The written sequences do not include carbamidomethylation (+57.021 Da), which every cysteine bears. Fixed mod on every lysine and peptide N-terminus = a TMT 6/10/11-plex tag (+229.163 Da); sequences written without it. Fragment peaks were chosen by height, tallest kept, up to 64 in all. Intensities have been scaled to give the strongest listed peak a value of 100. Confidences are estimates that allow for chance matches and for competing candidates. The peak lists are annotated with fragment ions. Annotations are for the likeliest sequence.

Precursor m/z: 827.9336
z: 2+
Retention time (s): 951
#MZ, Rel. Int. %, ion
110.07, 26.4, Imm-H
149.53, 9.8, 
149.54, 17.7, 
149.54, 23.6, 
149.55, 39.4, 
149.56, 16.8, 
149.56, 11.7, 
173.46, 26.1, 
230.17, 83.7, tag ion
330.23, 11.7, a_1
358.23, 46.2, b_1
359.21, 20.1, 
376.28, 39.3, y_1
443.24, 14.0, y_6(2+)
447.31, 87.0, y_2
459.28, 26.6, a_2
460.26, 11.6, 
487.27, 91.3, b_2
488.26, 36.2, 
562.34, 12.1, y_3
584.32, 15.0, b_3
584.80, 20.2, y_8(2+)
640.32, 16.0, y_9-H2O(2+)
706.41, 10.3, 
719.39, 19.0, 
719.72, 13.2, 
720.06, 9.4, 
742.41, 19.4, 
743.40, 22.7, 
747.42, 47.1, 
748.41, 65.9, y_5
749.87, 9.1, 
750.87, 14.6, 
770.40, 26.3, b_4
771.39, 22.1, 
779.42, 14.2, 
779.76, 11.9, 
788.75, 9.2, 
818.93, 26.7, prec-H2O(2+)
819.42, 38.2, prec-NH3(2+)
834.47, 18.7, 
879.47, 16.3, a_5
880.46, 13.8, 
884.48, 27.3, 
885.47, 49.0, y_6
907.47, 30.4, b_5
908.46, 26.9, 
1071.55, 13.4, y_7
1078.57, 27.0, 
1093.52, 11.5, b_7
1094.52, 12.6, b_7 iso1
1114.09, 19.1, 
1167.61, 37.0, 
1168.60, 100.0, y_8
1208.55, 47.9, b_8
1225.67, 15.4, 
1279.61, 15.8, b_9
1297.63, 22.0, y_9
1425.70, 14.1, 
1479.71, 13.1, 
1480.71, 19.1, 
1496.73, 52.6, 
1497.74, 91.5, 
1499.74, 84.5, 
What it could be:
  QEPWHGEN(deam)AK 99%
Molecular formula: C68[13C]8H113N17[15N]2O22
Calculated monoisotopic mass: 1653.8517 Da
Matched intensity: 52%
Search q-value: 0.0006
Taxon: Homo sapiens
Order not shown by the fragments: G6-E7

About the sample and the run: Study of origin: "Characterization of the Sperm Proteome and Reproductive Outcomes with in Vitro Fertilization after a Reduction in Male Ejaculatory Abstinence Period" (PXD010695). Material from Homo sapiens was analysed. Sample conditions: material: sperm from semen; clinical group: normal. Protein digestion was performed with trypsin. Which instrument and fragmentation? Orbitrap Fusion and HCD.